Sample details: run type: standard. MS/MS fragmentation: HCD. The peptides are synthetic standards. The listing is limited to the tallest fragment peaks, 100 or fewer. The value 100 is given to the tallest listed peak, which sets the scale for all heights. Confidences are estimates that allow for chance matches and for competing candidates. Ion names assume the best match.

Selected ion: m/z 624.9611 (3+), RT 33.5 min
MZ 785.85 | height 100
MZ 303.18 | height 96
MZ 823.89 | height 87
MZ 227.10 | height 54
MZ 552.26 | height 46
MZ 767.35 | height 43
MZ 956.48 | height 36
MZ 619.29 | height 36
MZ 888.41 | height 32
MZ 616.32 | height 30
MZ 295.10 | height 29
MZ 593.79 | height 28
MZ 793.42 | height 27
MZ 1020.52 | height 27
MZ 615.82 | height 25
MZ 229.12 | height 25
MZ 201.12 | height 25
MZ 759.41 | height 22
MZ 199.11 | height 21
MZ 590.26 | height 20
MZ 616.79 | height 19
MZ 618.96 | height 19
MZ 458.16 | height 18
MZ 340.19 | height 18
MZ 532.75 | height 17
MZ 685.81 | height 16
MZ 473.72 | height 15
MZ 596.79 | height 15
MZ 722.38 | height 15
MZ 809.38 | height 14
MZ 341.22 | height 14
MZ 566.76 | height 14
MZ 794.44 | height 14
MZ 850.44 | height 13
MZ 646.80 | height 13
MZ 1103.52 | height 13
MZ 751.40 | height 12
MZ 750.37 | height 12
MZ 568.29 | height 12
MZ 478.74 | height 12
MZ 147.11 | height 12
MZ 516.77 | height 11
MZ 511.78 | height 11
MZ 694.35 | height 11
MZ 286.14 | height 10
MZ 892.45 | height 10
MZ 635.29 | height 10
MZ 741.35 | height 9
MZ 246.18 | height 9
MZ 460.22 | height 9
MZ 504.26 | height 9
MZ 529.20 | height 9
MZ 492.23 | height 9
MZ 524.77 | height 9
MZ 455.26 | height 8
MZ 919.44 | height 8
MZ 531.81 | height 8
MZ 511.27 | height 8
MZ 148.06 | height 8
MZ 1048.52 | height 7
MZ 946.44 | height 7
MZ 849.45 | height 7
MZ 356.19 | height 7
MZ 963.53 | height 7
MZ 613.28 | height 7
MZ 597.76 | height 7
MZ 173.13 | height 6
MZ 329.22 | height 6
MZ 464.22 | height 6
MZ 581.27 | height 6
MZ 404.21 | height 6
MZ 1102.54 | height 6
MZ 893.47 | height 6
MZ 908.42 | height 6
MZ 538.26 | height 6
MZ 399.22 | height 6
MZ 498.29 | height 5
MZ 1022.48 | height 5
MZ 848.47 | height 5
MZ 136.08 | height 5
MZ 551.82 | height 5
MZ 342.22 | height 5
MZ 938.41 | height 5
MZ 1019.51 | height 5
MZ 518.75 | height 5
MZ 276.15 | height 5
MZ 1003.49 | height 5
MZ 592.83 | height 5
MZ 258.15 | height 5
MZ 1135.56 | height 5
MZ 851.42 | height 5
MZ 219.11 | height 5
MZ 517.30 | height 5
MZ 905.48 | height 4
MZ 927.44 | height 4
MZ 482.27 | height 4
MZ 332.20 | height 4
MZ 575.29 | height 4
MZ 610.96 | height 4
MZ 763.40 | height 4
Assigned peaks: y2 (303.18) | y4 (581.27) | y5 (694.35) | y6 (809.38) | y7 (946.44) | y7(2+) (473.72) | y8(2+) (566.76) | y9(2+) (635.29) | y10(2+) (685.81) | y11(2+) (767.35) | y12(2+) (823.89) | y13(2+) (888.41) | b2 (227.10) | b3 (340.19) | b6 (741.35) | b7 (927.44) | b7(2+) (464.22) | b8(2+) (532.75) | b9(2+) (590.26) | b10(2+) (646.80) | b12(2+) (785.85) | a2 (199.11) | precursor-H2O(3+) (618.96) | precursor-NH3(3+) (619.29) | DL-CO internal (201.12) | DL internal (229.12) | imm Y (136.08)
Candidate: PEIYTHWHDLYDQR (99%)
Mods: none | Elemental formula: C86H117N23O25 | Calculated monoisotopic mass: 1871.8591 Da | Mass error: +1.3 ppm | Share of listed intensity explained: 48% | Precursor neutral mass: 1871.861 Da | Residues the ladder does not order: Y11-D12, Q13-R14